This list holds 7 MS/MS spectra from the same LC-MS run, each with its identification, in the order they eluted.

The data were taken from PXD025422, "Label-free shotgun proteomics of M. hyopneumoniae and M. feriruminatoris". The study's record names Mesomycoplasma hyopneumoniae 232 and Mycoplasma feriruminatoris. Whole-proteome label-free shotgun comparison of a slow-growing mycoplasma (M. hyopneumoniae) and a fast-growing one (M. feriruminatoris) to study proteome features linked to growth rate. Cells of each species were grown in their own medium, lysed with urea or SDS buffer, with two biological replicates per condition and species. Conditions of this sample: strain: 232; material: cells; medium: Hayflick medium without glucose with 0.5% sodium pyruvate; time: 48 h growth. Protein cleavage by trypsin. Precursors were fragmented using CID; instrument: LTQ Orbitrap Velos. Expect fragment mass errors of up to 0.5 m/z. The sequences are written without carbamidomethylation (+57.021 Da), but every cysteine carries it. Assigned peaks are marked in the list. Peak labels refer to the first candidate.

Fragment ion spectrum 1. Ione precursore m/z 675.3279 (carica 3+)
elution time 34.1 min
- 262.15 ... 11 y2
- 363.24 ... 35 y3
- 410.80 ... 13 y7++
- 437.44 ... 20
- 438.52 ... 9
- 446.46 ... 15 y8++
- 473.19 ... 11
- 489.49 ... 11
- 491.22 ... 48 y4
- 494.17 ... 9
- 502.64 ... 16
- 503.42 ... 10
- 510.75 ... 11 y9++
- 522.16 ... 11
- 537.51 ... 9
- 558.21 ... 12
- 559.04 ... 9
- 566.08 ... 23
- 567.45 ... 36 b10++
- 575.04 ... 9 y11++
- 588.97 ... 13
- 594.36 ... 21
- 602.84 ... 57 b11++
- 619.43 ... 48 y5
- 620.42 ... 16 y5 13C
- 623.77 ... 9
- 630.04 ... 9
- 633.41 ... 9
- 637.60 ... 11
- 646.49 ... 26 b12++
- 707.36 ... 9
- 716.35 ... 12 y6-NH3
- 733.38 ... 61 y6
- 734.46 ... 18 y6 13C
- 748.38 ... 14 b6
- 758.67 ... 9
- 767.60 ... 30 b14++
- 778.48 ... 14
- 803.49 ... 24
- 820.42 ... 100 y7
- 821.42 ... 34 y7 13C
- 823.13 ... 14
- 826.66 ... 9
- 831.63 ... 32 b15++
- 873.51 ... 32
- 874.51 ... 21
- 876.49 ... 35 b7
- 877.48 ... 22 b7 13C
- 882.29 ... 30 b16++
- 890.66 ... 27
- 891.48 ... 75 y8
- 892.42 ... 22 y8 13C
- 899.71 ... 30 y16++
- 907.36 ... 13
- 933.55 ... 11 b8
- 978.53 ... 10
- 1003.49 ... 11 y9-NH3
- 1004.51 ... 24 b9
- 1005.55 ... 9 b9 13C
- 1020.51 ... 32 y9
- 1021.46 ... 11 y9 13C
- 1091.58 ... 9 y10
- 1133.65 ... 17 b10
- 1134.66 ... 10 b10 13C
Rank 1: LIKDDYQGAEASNQQTSR - 99%

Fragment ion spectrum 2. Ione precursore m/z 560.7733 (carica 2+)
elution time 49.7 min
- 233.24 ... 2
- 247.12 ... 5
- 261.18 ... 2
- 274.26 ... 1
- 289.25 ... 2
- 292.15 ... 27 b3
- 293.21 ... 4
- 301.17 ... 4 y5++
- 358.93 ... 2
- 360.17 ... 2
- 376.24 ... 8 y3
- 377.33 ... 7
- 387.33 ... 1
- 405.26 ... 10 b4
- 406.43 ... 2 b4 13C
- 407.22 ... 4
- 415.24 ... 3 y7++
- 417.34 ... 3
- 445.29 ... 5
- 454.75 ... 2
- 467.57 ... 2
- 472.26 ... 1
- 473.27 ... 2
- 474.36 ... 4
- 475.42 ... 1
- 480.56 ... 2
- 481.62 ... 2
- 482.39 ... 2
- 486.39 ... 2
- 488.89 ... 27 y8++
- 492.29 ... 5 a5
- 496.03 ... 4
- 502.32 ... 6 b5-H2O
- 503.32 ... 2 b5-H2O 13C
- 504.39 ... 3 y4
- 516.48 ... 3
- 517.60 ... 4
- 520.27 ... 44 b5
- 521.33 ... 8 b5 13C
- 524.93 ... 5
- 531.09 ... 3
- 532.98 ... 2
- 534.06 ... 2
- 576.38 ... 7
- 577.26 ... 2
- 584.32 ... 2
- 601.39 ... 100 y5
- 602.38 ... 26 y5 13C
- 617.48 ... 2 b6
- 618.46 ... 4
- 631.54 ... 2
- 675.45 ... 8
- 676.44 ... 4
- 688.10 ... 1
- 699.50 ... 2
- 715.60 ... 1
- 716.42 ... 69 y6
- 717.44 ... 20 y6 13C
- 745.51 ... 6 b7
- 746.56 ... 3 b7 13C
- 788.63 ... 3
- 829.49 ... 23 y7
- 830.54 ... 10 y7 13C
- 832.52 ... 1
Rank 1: SGFLDPQSNR - 99%

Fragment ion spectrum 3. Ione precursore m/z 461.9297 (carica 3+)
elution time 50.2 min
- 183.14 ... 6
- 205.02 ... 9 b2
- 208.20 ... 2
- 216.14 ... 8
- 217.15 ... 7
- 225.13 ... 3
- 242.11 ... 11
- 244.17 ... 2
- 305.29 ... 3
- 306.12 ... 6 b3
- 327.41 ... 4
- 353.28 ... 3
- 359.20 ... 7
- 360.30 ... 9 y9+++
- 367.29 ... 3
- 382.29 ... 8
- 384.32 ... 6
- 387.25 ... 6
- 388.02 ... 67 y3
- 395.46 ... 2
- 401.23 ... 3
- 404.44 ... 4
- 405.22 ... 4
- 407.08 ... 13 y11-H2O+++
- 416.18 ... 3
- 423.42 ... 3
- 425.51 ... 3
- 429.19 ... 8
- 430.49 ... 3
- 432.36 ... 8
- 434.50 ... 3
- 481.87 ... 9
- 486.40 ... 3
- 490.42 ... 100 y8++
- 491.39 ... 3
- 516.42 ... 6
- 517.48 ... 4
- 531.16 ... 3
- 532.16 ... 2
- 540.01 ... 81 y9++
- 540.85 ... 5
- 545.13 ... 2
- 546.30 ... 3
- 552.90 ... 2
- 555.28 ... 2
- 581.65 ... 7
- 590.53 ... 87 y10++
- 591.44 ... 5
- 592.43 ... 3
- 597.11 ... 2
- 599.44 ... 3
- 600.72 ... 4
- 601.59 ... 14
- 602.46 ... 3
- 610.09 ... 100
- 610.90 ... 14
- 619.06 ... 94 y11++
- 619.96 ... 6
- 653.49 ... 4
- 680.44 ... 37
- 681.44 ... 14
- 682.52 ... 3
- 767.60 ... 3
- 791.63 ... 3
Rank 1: FGTVVLNHQIQK - 99%

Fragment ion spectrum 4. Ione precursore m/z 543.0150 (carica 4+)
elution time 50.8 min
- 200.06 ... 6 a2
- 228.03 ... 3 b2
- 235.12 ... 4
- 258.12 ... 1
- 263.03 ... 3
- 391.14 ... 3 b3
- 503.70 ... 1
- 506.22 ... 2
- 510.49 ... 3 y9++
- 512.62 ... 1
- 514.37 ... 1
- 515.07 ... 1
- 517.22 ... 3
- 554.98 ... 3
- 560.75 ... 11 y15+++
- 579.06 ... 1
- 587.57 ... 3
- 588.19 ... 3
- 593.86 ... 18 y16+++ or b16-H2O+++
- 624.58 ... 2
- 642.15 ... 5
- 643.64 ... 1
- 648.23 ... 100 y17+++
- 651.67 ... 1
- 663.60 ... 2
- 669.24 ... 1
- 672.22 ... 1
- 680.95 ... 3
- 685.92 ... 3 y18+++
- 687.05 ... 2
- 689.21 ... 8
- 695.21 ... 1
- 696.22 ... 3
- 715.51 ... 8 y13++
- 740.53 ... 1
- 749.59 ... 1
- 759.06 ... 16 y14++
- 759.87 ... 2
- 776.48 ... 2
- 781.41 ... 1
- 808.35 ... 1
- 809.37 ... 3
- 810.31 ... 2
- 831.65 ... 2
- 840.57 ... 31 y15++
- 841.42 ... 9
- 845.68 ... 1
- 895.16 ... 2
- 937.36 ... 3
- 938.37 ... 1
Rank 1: NLYVYSGSEHPHLGQNPEK - 99%

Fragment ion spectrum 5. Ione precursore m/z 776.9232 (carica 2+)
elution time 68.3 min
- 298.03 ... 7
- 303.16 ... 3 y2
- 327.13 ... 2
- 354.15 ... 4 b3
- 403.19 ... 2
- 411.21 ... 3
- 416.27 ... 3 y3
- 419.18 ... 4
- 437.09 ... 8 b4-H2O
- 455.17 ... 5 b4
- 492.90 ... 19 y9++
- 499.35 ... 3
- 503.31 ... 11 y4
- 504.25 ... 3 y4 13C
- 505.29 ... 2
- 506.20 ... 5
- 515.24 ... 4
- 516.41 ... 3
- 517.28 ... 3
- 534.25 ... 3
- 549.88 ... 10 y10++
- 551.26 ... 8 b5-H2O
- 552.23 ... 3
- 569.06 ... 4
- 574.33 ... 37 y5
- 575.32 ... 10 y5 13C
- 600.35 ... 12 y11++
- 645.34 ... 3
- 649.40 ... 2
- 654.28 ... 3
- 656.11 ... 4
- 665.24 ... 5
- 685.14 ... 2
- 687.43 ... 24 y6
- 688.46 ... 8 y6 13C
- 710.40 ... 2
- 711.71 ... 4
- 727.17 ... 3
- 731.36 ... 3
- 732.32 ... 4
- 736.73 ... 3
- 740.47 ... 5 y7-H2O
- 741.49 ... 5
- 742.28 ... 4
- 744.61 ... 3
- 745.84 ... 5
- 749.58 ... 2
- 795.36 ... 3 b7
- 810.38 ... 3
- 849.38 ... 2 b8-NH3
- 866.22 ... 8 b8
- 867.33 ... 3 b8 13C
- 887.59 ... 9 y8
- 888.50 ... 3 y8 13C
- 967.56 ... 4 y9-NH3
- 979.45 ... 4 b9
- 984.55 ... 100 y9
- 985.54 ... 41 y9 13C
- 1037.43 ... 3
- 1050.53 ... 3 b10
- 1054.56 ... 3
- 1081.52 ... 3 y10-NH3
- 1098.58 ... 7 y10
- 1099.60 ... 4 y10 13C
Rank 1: (-17.03)-QLETNPEAIASIKR - 99%

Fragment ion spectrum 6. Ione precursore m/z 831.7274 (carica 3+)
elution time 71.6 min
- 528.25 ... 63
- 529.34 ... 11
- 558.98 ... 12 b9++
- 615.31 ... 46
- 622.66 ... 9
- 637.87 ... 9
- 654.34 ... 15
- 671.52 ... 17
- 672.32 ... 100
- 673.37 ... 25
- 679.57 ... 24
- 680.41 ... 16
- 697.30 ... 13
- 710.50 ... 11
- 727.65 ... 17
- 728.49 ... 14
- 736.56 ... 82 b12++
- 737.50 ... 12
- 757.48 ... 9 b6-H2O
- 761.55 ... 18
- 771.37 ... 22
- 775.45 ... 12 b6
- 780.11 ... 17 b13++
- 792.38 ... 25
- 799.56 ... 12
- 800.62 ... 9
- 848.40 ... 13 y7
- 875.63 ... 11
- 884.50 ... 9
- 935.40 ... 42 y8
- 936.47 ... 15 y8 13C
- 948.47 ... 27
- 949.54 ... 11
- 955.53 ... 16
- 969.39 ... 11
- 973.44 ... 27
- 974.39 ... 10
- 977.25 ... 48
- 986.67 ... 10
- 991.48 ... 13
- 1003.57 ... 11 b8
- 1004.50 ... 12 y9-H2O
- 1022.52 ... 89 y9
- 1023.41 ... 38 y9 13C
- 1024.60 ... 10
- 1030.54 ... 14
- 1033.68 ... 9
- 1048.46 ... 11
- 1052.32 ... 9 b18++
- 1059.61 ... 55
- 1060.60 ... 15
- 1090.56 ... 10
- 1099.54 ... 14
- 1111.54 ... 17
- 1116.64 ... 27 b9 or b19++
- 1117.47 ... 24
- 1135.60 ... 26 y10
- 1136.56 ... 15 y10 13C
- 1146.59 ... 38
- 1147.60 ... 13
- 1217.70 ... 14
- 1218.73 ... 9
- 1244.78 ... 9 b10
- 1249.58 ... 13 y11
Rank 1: KLQEFENNLQNLSSDNDLEDK - 90%

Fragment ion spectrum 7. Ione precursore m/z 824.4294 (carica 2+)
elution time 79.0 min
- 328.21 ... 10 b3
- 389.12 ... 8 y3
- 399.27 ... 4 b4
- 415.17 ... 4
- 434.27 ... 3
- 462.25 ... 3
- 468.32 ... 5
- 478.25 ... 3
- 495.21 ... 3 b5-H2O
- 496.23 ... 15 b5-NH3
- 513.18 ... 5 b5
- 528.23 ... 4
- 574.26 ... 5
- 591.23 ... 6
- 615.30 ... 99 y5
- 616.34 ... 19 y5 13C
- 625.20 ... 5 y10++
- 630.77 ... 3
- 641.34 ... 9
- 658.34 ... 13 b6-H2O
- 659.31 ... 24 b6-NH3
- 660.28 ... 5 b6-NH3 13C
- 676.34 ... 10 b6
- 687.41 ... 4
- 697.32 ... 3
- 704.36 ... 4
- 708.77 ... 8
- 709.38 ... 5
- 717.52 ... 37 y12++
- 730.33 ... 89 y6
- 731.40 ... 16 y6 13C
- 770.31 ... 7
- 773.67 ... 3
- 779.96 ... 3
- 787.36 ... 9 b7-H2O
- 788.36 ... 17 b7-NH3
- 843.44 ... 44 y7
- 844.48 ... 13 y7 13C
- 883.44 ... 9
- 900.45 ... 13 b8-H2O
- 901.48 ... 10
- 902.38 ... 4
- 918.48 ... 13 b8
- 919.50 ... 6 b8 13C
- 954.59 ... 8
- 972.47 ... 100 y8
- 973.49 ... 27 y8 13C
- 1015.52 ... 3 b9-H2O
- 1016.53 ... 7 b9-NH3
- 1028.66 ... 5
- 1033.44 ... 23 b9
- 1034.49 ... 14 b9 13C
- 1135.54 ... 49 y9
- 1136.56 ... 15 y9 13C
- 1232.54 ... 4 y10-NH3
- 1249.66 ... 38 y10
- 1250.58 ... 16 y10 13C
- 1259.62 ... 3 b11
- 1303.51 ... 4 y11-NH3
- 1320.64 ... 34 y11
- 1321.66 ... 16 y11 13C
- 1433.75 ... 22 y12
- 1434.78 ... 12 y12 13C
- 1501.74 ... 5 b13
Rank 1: TILANYEIDPELEK - 99%